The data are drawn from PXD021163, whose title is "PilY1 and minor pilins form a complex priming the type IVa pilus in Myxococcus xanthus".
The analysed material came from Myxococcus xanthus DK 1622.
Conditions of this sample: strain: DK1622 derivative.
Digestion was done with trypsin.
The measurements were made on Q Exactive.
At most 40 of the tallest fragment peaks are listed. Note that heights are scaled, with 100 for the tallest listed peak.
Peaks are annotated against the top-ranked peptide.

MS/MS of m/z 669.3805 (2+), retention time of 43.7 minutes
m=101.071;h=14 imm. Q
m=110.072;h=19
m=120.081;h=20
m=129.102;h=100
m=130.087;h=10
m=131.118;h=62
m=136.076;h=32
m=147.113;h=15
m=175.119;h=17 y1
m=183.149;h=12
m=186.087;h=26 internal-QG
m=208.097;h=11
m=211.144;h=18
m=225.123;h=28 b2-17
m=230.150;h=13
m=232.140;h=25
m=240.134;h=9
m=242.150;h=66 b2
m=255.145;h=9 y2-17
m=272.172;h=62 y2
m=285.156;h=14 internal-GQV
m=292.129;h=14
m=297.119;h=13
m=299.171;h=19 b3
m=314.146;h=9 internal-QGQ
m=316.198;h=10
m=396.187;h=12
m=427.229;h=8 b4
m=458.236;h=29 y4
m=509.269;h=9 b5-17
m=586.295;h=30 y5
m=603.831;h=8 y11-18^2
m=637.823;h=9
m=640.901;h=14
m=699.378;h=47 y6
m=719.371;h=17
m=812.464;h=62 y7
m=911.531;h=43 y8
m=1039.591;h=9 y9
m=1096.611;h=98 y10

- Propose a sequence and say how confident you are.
  #1 LQGQVLLQGEPR [99%]